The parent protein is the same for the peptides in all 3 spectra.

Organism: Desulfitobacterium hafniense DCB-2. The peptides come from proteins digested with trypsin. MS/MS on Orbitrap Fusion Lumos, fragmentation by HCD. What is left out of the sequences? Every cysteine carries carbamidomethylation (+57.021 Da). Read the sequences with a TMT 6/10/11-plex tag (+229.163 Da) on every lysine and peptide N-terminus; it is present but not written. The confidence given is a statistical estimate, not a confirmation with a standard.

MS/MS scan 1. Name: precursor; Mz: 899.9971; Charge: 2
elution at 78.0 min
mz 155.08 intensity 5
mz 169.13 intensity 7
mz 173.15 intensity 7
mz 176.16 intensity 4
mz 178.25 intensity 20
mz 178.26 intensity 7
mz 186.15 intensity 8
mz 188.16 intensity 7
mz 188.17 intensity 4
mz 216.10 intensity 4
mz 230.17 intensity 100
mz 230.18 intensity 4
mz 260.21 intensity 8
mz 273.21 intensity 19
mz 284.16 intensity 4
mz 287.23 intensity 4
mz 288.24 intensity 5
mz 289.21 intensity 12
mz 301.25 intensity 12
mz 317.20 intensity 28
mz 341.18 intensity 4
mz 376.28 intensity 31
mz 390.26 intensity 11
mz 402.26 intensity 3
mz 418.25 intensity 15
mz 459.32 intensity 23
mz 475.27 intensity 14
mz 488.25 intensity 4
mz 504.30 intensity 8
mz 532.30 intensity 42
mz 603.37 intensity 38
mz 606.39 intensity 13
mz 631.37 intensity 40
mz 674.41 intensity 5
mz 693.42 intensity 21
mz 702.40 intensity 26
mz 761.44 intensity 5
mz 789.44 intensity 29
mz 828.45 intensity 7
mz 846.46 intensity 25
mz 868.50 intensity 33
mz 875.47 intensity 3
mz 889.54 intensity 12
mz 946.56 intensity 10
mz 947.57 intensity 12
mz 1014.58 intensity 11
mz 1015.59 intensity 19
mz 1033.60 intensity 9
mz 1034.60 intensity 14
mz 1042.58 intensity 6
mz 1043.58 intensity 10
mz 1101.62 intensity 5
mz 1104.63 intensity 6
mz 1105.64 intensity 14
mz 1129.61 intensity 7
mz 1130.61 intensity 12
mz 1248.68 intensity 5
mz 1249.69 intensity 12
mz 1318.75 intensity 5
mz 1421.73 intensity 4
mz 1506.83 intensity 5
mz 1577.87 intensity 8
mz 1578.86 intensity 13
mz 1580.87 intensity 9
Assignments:
y1 376.28
b1 317.20
b2 418.25
b3 475.27
b4 532.30
b5 631.37
b6 702.40
b7 789.44
b8 846.46
b10 1042.58
b11 1129.61
y2-CH4SO 459.32
y3-CH4SO 606.39
y4-CH4SO 693.42
y6-CH4SO 889.54
y7-CH4SO 946.56
y8-CH4SO 1033.60
y9-CH4SO 1104.63
y10-H2O 1249.69
b8-H2O 828.45
a1 289.21
a2 390.26
a4 504.30
a5 603.37
a6 674.41
a7 761.44
a10 1014.58
a11 1101.62
internal TGG 216.10
internal PVS 284.16
internal SGPV 341.18
whole tag 230.17
Call: STGGVASGPVSFM[Oxidation]K
Reliability: 0.99

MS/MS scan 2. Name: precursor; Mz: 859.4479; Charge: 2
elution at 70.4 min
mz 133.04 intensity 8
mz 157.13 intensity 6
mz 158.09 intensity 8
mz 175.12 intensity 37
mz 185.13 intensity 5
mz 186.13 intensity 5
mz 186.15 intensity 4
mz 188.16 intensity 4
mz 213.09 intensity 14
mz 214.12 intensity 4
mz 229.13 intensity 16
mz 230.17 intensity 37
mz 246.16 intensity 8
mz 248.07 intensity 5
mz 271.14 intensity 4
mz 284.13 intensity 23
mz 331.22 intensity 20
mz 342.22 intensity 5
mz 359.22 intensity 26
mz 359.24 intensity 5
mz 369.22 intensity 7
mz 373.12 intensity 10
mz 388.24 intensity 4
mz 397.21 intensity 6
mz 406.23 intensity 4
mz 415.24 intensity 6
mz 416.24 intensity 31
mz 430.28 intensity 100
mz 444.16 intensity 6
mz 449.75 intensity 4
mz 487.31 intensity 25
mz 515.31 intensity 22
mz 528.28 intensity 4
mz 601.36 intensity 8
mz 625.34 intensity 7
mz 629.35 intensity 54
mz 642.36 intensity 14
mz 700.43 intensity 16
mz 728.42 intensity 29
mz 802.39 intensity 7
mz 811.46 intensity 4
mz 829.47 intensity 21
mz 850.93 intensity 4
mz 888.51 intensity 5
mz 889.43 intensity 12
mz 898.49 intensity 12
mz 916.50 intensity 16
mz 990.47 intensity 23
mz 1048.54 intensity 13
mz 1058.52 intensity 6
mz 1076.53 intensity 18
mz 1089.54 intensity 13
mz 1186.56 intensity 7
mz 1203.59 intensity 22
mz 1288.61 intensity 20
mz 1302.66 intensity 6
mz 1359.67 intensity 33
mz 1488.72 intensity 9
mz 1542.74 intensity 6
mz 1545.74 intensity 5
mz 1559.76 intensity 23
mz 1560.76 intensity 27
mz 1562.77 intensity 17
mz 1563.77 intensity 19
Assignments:
y1 175.12
y2 246.16
y3 359.24
y4 430.28
y6 642.36
y7 802.39
y8 889.43
y9 990.47
y10 1089.54
y11 1203.59
y12 1302.66
y13 1359.67
b1 359.22
b2 416.24
b3 515.31
b4 629.35
b5 728.42
b6 829.47
b7 916.50
b8 1076.53
b10 1288.61
y1-NH3 158.09
y2-NH3 229.13
y3-NH3 342.22
y5-NH3 528.28
y6-NH3 625.34
y11-NH3 1186.56
b6-H2O 811.46
b7-H2O 898.49
b8-H2O 1058.52
a1 331.22
a2 388.24
a3 487.31
a4 601.36
a5 700.43
a7 888.51
a8 1048.54
prec-NH3^2+ 850.93
internal AI-CO 157.13
internal AI 185.13
internal VN-CO 186.13
internal PD 213.09
internal VN 214.12
internal SC 248.07
internal GVN 271.14
internal PDA 284.13
internal CPD 373.12
internal PDAI 397.21
internal CPDA 444.16
C(cam) immonium 133.04
whole tag 230.17
Call: EGVNVTSCPDAIAR
Reliability: 0.99

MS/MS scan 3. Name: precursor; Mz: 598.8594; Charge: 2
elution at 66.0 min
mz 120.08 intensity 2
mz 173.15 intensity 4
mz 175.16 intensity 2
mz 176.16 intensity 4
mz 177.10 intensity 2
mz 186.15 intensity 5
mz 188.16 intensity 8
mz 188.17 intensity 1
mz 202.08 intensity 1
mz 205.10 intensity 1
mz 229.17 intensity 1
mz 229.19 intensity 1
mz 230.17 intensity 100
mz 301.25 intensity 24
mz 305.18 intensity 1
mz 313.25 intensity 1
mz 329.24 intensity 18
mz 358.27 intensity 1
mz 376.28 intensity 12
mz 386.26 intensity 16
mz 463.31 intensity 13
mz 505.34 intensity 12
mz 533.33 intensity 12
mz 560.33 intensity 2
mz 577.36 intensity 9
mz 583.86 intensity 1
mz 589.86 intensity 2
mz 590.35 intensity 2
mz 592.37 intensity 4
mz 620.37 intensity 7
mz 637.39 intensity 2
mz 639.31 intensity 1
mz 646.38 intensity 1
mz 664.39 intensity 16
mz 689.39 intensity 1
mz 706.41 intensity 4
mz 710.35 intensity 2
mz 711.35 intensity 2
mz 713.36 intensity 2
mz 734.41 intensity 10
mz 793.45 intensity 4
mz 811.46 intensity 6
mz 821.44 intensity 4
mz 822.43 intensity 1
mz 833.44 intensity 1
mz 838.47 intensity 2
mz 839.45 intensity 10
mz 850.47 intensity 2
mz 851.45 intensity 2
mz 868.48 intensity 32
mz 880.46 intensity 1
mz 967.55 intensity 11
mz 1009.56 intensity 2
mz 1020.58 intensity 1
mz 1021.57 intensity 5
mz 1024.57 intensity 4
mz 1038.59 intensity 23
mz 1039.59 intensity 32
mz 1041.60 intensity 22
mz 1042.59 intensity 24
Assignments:
y1 376.28
y2 463.31
y3 577.36
y4 664.39
y5 811.46
y6 868.48
b1 329.24
b2 386.26
b3 533.33
b4 620.37
b5 734.41
b6 821.44
y3-NH3 560.33
y4-H2O 646.38
y5-H2O 793.45
y6-H2O 850.47
y6-NH3 851.45
a1 301.25
a2 358.27
a3 505.34
a4 592.37
a5 706.41
prec-H2O^2+ 589.86
prec-NH3^2+ 590.35
internal GF-CO 177.10
internal SN 202.08
internal GF 205.10
F immonium 120.08
whole tag 230.17
Call: VGFSNSK
Reliability: 0.99

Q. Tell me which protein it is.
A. Ribonucleoside-diphosphate reductase (Dhaf_0267, B8G0R6).

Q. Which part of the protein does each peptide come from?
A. STGGVASGPVSFMK (146-159), VGFSNSK (587-593), EGVNVTSCPDAIAR (1063-1076).

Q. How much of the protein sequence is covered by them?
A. 35 of the 1153 residues, or 3%.